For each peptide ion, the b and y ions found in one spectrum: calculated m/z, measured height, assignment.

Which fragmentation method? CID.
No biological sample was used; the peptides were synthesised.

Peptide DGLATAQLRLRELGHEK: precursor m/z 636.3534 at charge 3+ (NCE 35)
598.349: 100 "b11++"
811.460: 56 "y14++"
880.974: 50 "b16++"
816.452: 45 "b15++"
725.418: 21 "y12++"
775.942: 17 "y13++"
747.923: 14 "b14++"
712.362: 7 "y6"
868.002: 5 "y15++"
569.328: 5 "y9++"
868.464: 5 "y7"
583.320: 4 "y5"
719.412: 4 "b13++"
286.140: 4 "b3"
662.870: 4 "b12++"
689.899: 2 "y11++"
276.155: 2 "y2"
357.177: 2 "b4"
470.236: 2 "y4"
770.404: 2 "b8"
529.262: 2 "b6"
491.277: 1 "y8++"
520.298: 1 "b10++"
926.505: 1 "b9"
413.214: 1 "y3"
896.513: 1 "y16++"
657.320: 1 "b7"
458.225: 1 "b5"
981.548: 1 "y8"
1039.589: 1 "b10"
292.164: 1 "y5++"
207.111: 1 "y3++"
1195.691: 1 "b11"
1137.649: 1 "y9"
1494.839: 1 "b14"
1631.898: 1 "b15"
1250.733: 1 "y10"
1449.828: 1 "y12"

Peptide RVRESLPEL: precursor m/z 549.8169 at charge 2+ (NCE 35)
484.270: 100 "b8++"
541.320: 88 "b4"
358.197: 43 "y3"
419.748: 20 "b7++"
371.222: 20 "b6++"
412.278: 15 "b3"
471.281: 11 "y4"
314.680: 9 "b5++"
741.437: 8 "b6"
271.164: 6 "b4++"
942.525: 4 "y8"
628.353: 3 "b5"
843.457: 2 "y7"
261.145: 2 "y2"
838.489: 2 "b7"
256.177: 2 "b2"
967.532: 1 "b8"
687.356: 1 "y6"
558.313: 1 "y5"
422.232: 1 "y7++"

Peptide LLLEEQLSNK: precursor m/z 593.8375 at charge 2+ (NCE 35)
960.500: 100 "y8"
847.416: 44 "y7"
480.753: 33 "y8++"
718.373: 30 "y6"
227.175: 24 "b2"
348.188: 21 "y3"
839.487: 21 "b7"
461.272: 11 "y4"
726.403: 10 "b6"
469.302: 9 "b4"
926.519: 8 "b8"
340.259: 7 "b3"
261.156: 7 "y2"
537.295: 5 "y9++"
1073.584: 4 "y9"
295.169: 3 "y5++"
1040.562: 3 "b9"
598.345: 1 "b5"
424.211: 1 "y7++"
359.690: 1 "y6++"

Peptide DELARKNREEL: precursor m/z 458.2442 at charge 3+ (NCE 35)
564.828: 100 "y9++"
414.222: 55 "b7++"
508.286: 30 "y8++"
245.077: 18 "b2"
621.315: 11 "b10++"
556.794: 6 "b9++"
629.349: 5 "y10++"
472.767: 5 "y7++"
660.331: 3 "y5"
358.161: 2 "b3"
394.717: 1 "y6++"
546.288: 1 "y4"
788.426: 1 "y6"
330.669: 1 "y5++"
492.273: 1 "b8++"
585.299: 1 "b5"
713.394: 1 "b6"
429.198: 1 "b4"
357.201: 1 "b6++"
132.102: 1 "y1"
261.145: 1 "y2"
293.153: 1 "b5++"

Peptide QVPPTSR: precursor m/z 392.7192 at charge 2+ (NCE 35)
279.156: 100 "y5++"
557.304: 51 "y5"
262.151: 25 "y2"
228.134: 22 "b2"
175.119: 14 "y1"
363.199: 11 "y3"
523.287: 11 "b5"
460.251: 11 "y4"
325.187: 4 "b3"
656.373: 3 "y6"
610.320: 2 "b6"
422.240: 2 "b4"
230.629: 2 "y4++"

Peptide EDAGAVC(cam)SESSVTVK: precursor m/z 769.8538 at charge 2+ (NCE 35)
996.467: 100 "y9"
1095.535: 47 "y10"
836.436: 28 "y8"
543.241: 16 "b6"
647.819: 15 "y13++"
347.229: 13 "y3"
620.361: 11 "y6"
444.173: 9 "b5"
1223.594: 8 "y12"
533.329: 8 "y5"
749.404: 7 "y7"
703.272: 6 "b7"
1166.572: 6 "y11"
1192.479: 5 "b12"
446.297: 4 "y4"
919.346: 4 "b9"
612.300: 3 "y12++"
1392.595: 3 "b14"
705.332: 3 "y14++"
548.271: 3 "y10++"
1294.631: 2 "y13"
1006.378: 2 "b10"
316.114: 2 "b3"
373.135: 2 "b4"
1293.526: 2 "b13"
246.181: 1 "y2"
790.304: 1 "b8"
1093.410: 1 "b11"
583.790: 1 "y11++"
245.077: 1 "b2"
1409.658: 1 "y14"
375.206: 1 "y7++"